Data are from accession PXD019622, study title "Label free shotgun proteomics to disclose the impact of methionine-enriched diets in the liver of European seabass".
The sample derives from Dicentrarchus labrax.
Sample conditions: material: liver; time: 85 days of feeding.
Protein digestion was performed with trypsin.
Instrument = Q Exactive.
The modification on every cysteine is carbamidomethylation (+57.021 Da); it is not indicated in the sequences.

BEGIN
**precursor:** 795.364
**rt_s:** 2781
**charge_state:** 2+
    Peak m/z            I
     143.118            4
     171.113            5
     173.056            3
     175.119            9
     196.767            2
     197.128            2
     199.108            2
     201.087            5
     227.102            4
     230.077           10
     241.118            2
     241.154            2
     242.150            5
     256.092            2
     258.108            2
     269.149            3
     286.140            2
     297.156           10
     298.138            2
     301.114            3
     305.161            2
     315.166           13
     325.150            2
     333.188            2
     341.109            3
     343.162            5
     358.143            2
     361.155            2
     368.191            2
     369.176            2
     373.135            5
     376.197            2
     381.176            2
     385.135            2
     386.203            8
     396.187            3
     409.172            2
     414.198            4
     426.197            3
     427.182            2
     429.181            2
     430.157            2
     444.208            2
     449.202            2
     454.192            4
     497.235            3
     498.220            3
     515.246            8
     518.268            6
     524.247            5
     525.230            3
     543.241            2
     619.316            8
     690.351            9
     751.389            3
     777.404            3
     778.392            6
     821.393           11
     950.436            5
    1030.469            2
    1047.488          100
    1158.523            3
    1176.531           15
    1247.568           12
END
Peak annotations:
* 175.119 = y1+ +R
* 333.188 = y3+ +SA
* 518.268 = y5+ +GQ
* 619.316 = y6+ +T
* 690.351 = y7+ +A
* 821.393 = y8+ +M
* 950.436 = y9+ +E
* 1047.488 = y10+ +P
* 524.247 = y10++
* 1176.531 = y11+ +E
* 1247.568 = y12+ +A
* 173.056 = b2+ +GD
* 230.077 = b3+ +G
* 343.162 = b4+ +L
* 414.198 = b5+ +A
* 543.241 = b6+ +E
* 1030.469 = y10-NH3+
* 515.246 = y10-H2O++
* 1158.523 = y11-H2O+
* 325.150 = b4-H2O+
* 396.187 = b5-H2O+
* 525.230 = b6-H2O+
* 315.166 = a4+
* 386.203 = a5+
* 143.118 = GL-CO internal
* 171.113 = GL internal
* 199.108 = EP-CO internal
* 201.087 = AE internal
* 227.102 = EP internal
* 242.150 = GLA internal
* 286.140 = DGL internal
* 298.138 = AEP internal
* 358.143 = PEM internal
* 361.155 = MATG internal
* 427.182 = AEPE internal
* 429.181 = PEMA internal
Peptide call: GDGLAEPEMATGQSAR (confidence 0.99)
Modified residues: none | Formula: C63H104N20O26S | Theoretical neutral mass: 1588.7151 Da | Cleavages seen: 12 of 15 | Order not shown by the fragments: G1-D2, G12-Q13, S14-A15